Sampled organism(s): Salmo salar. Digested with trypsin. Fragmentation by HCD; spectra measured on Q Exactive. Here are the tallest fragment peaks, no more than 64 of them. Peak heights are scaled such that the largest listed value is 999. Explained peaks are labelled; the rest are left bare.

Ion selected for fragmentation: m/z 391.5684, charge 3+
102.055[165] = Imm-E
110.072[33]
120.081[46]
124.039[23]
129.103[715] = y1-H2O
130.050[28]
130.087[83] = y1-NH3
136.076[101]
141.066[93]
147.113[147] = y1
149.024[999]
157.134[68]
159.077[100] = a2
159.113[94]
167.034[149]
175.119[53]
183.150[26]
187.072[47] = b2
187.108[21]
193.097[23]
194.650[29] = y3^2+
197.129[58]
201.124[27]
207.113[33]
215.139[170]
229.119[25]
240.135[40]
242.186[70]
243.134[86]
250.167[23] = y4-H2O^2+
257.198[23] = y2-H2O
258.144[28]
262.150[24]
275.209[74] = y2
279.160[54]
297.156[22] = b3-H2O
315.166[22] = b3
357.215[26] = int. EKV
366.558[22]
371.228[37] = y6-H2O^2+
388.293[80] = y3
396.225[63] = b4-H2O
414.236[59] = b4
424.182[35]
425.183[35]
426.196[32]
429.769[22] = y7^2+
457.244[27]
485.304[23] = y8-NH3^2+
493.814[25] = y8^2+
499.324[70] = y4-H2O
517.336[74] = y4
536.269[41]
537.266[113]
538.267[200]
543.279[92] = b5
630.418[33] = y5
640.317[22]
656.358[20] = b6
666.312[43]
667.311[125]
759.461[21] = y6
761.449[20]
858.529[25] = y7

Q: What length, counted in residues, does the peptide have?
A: Its length is 10 residues.

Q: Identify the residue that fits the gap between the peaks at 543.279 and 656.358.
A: A difference of 113.079 is observed; it matches leucine or isoleucine (L/I), residue mass 113.084.

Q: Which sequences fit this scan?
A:
* GEKVEIELKK	99%

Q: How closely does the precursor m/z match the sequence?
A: Calculated m/z 391.5677 implies an error of +1.8 ppm.